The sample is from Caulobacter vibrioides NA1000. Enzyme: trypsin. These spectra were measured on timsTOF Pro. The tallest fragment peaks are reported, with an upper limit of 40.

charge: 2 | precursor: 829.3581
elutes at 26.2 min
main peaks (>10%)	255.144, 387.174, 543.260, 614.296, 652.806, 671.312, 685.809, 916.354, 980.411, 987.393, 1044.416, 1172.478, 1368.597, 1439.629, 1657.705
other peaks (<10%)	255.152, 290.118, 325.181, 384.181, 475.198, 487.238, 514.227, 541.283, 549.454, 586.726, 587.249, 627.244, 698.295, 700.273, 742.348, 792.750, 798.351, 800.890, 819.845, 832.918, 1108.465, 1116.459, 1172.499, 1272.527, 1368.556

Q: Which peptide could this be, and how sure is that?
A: SMAPVGAGASMADM[Oxidation]M[Oxidation]AK
How sure: highly likely, 90%

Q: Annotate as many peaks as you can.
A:
mz,ion
290.118,b3
387.174,b4
543.260,b6
614.296,b7
627.244,y5
671.312,b8
698.295,y6
742.348,b9
916.354,y8
980.411,y10-CH4SO
987.393,y9
1044.416,y10
1172.478,y12
1368.597,y14
1439.629,y15
1657.705,parent

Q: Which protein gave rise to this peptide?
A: Translation initiation factor IF-2 (infB, Q9AC25), residues 782 to 798.

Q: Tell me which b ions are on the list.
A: b3, b4, b6, b7, b8 and b9.